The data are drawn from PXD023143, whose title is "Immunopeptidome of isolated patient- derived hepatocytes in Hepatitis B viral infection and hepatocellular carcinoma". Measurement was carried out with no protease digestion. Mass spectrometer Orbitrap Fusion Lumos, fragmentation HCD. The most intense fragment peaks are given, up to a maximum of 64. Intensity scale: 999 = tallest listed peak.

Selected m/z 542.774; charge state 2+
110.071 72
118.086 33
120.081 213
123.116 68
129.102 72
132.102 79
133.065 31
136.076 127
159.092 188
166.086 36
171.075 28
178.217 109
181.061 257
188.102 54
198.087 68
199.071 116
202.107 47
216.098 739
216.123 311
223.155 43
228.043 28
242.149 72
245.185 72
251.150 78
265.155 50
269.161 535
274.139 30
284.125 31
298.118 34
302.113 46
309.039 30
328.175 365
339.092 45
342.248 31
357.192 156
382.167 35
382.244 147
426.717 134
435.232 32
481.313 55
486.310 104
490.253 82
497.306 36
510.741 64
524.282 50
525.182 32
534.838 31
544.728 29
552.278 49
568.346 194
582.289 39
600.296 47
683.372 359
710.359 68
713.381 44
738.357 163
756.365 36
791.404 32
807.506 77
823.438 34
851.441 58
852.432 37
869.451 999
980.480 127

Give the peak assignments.
ion	m/z
y7+	869.451
b2+	216.098
y2+	269.161
y6+	683.372
y5+	568.346
imm W	159.092
y3+	382.244
y8-NH3+	980.480
b2-NH3+	199.071
y8-H2O++	490.253
y1+	132.102
y2-H2O+	251.150
imm H	110.071
b2-H2O+	198.087
y7-H2O+	851.441
y4+	481.313
a2+	188.102
WD internal	302.113
y7++	435.232

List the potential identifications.
SQWDSVLHI (0.99)